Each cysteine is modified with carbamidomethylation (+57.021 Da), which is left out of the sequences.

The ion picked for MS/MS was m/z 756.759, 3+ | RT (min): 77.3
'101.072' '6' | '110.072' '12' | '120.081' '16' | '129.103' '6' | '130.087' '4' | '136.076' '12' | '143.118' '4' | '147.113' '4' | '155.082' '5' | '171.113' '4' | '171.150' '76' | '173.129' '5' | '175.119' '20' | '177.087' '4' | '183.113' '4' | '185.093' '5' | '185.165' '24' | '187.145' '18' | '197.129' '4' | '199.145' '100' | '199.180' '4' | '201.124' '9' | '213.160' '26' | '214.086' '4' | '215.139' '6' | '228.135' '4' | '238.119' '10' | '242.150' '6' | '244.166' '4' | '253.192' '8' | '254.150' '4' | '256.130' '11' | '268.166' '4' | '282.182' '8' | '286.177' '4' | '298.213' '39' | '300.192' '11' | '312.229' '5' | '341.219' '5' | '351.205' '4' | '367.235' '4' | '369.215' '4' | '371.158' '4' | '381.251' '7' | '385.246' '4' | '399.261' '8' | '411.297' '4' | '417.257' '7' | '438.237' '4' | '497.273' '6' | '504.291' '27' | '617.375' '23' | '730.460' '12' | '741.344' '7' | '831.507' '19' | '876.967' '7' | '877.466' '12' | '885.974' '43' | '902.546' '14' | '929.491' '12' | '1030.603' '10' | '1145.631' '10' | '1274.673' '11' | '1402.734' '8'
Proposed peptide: VVVLSPGTLQEDQATLLSK(+114.04)R
Probability: 99%
Runners-up: none
Modifications: a diglycine remnant of ubiquitin on K19
Molecular formula: C98H170N28O33
Monoisotopic mass: 2267.2485 Da
Matched intensity: 83%
Bonds covered: 15 of 19
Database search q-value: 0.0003
Protein match: AP-5 complex subunit zeta-1 (AP5Z1, O43299)
Position in protein: 160-179
Protein's organism: Homo sapiens
Neutral mass: 2267.255 Da
Peak labels:
b2	199.145
a2	171.150
y15++	885.974
b3	298.213
y3	504.291
internal VL	213.160
internal VL-CO	185.165
y4	617.375
y1	175.119
y6	831.507
internal TL-CO	187.145
y7	902.546
y15-NH3++	877.466
y5	730.460
y16++	929.491
internal PGT	256.130
internal VLS	300.192
y10	1274.673
internal PGT-H2O	238.119
y8	1030.603
y9	1145.631
internal LS	201.124
internal VLS-H2O	282.182
y11	1402.734
internal VVLS	399.261
y2	417.257
y15-H2O++	876.967
internal PGTLQ	497.273
internal TL	215.139
immonium Q	101.072
internal LQ	242.150
internal PG	155.082
internal VVL	312.229
internal SP	185.093
internal LS-CO	173.129
b4	411.297
internal PGTL	369.215
internal ATL	286.177
internal TL-H2O	197.129
internal LS-H2O	183.113
internal ATL-H2O	268.166

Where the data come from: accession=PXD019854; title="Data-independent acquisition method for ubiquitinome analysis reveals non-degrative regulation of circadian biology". Organism of origin: Homo sapiens. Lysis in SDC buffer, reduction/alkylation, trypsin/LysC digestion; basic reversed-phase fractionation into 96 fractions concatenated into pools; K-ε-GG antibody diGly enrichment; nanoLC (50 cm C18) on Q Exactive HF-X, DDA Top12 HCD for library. Recorded for this sample: strain: U2OS; material: cells; treatment: MG132 (proteasome inhibitor); dose: 10 µM; time: 4 h; medium: DMEM with 10% fetal bovine serum; extract: diGly (K-ε-GG) antibody enrichment; fraction: pool P2. The proteins were cleaved with trypsin. Fragmentation | HCD.